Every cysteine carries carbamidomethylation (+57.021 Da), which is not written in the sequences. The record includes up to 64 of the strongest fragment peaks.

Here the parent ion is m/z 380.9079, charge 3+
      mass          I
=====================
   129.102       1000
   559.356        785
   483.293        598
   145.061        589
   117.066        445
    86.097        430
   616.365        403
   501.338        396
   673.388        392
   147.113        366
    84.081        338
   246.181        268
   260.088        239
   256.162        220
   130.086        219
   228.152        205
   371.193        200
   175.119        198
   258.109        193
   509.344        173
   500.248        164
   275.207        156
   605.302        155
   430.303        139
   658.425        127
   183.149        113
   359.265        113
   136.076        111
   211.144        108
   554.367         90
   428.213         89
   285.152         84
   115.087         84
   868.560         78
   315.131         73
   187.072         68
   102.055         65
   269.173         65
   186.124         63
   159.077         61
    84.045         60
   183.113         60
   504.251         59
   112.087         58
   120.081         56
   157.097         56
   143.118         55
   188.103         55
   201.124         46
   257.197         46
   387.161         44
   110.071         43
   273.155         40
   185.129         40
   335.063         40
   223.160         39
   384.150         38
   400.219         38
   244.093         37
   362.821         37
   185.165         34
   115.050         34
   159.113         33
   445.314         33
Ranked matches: {"SGKPLVGGGIKK": "99%"}
Calculated monoisotopic mass: 1139.7026 Da
Protein match: Translation machinery-associated protein 7 (TMA7, Q3E764)
Measured neutral mass: 1139.702 Da
Ions assigned: 84.081 K-NH3 immonium; 86.097 L/I immonium; 117.066 a2; 129.102 y1-H2O; 130.086 y1-NH3; 145.061 b2; 147.113 y1; 223.160 y4^2; 257.197 y2-H2O; 273.155 b3; 275.207 y2; 445.314 y4; 483.293 b5; 559.356 y6; 658.425 y7; 868.560 y9

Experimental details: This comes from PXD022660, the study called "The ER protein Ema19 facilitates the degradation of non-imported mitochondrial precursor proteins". Organisms in this study: Chlamydomonas reinhardtii and Saccharomyces cerevisiae. Proteolysis was carried out with trypsin. Spectrometer: Q Exactive HF. Multiply charged fragments may be listed at their singly charged m/z, since the data were charge-deconvoluted.